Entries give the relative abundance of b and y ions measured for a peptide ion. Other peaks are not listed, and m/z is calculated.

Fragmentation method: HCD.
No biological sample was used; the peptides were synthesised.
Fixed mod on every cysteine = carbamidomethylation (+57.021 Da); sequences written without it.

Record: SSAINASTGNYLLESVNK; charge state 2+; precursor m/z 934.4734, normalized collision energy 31
[
147.1128 ... 50% y1
246.1084 ... 99% b3
261.1557 ... 77% y2
359.1925 ... 26% b4
360.2242 ... 28% y3
447.2562 ... 81% y4
473.2354 ... 28% b5
544.2725 ... 38% b6
576.2988 ... 70% y5
689.3828 ... 56% y6
802.4669 ... 39% y7
1136.5946 ... 62% y10
1237.6423 ... 56% y11
1324.6743 ... 100% y12
1395.7114 ... 62% y13
1509.7544 ... 70% y14
]

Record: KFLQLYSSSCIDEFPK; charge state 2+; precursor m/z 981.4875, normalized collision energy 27
[
147.1128 ... 16% y1
244.1656 ... 99% y2
389.2547 ... 21% b3
391.2340 ... 21% y3
520.2766 ... 30% y4
630.3973 ... 25% b5
635.3035 ... 12% y5
793.4607 ... 29% b6
880.4927 ... 11% b7
917.4400 ... 74% y15++
1082.4823 ... 34% y9
1169.5143 ... 63% y10
1327.6715 ... 10% b11
1332.5776 ... 100% y11
1442.6985 ... 29% b12
1445.6617 ... 54% y12
1571.7410 ... 24% b13
1573.7203 ... 33% y13
1686.8043 ... 22% y14
1718.8094 ... 76% b14
]

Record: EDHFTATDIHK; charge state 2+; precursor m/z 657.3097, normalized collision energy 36
[
147.1128 ... 23% y1
284.1717 ... 97% y2
382.1357 ... 100% b3
397.2558 ... 35% y3
512.2827 ... 8% y4
529.2042 ... 24% b4
535.2749 ... 9% y9++
584.2569 ... 4% b10++
613.3304 ... 8% y5
630.2518 ... 12% b5
684.3675 ... 16% y6
701.2889 ... 11% b6
785.4152 ... 45% y7
917.3635 ... 40% b8
932.4836 ... 31% y8
1030.4476 ... 9% b9
]

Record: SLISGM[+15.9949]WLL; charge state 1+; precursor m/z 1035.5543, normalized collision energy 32
[
201.1234 ... 68% b2
245.1860 ... 7% y2
314.2074 ... 30% b3
401.2395 ... 19% b4
431.2653 ... 26% y3
458.2609 ... 39% b5
578.3007 ... 11% y4
605.2963 ... 100% b6
722.3542 ... 6% y6
791.3756 ... 84% b7
835.4382 ... 8% y7
904.4597 ... 30% b8
]

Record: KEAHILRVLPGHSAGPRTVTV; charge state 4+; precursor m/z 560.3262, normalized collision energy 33
[
110.0706 ... 100% Imm-H
118.0863 ... 100% y1
219.1339 ... 46% y2
258.1448 ... 7% b2
329.1819 ... 5% b3
451.2701 ... 25% b12+++
480.2808 ... 24% b13+++
512.7803 ... 7% y10++
516.2986 ... 6% y15+++
522.9670 ... 9% b15+++
530.8349 ... 24% b9++
589.8174 ... 8% y12++
607.3516 ... 22% b17+++
607.8720 ... 82% b11++
637.3743 ... 10% y18+++
641.0341 ... 11% b18+++
646.3595 ... 5% y13++
661.0533 ... 22% y19+++
672.4039 ... 18% y6
674.0569 ... 20% b19+++
676.4015 ... 9% b12++
704.0675 ... 27% y20+++
707.7395 ... 14% b20+++
729.4254 ... 39% y7
773.9443 ... 11% y15++
800.4625 ... 32% y8
887.4945 ... 48% y9
]

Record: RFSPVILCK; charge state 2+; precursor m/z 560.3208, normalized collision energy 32
[
147.1128 ... 30% y1
244.6344 ... 2% b4++
294.1686 ... 1% b5++
307.1435 ... 99% y2
350.7107 ... 6% b6++
391.2088 ... 4% b3
407.2527 ... 5% b7++
420.2275 ... 32% y3
533.3116 ... 9% y4
587.3300 ... 54% b5
700.4141 ... 100% b6
729.4327 ... 3% y6
813.4981 ... 90% b7
816.4648 ... 2% y7
963.5332 ... 3% y8
973.5288 ... 25% b8
]

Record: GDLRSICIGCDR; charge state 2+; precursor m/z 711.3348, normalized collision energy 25
[
175.1190 ... 3% y1
290.1459 ... 1% y2
442.2408 ... 1% b4
507.1980 ... 1% y4
568.7686 ... 1% y9++
620.2820 ... 1% y5
624.2790 ... 1% b11++
625.3106 ... 100% y10++
642.3569 ... 1% b6
780.3127 ... 1% y6
893.3968 ... 1% y7
915.4717 ... 1% b8
972.4931 ... 1% b9
980.4288 ... 2% y8
1247.5507 ... 3% b11
]

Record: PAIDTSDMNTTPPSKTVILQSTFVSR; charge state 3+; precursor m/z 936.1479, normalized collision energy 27
[
169.0972 ... 56% b2
175.1190 ... 3% y1
262.1510 ... 3% y2
282.1812 ... 15% b3
361.2194 ... 2% y3
397.2082 ... 23% b4
498.2558 ... 5% b5
508.2878 ... 3% y4
585.2878 ... 2% b6
609.3355 ... 5% y5
689.9062 ... 1% y12++
696.3675 ... 14% y6
700.3148 ... 9% b7
781.9487 ... 4% y14++
824.4261 ... 20% y7
829.3905 ... 5% b16++
830.4750 ... 100% y15++
831.3553 ... 3% b8
878.9247 ... 4% b17++
880.9989 ... 7% y16++
931.5227 ... 2% y17++
935.4667 ... 2% b18++
937.5101 ... 24% y8
945.3982 ... 4% b9
988.5442 ... 7% y18++
992.0088 ... 1% b19++
1046.4459 ... 2% b10
1050.5942 ... 25% y9
1054.0645 ... 9% y19++
1111.5779 ... 7% y20++
1147.4935 ... 9% b11
1149.6626 ... 9% y10
1155.0939 ... 13% y21++
1205.6178 ... 18% y22++
1250.7103 ... 13% y11
1263.1312 ... 27% y23++
1319.6732 ... 21% y24++
1355.1918 ... 9% y25++
1378.8053 ... 1% y12
1465.8373 ... 2% y13
1562.8900 ... 6% y14
1659.9429 ... 17% y15
1760.9905 ... 2% y16
]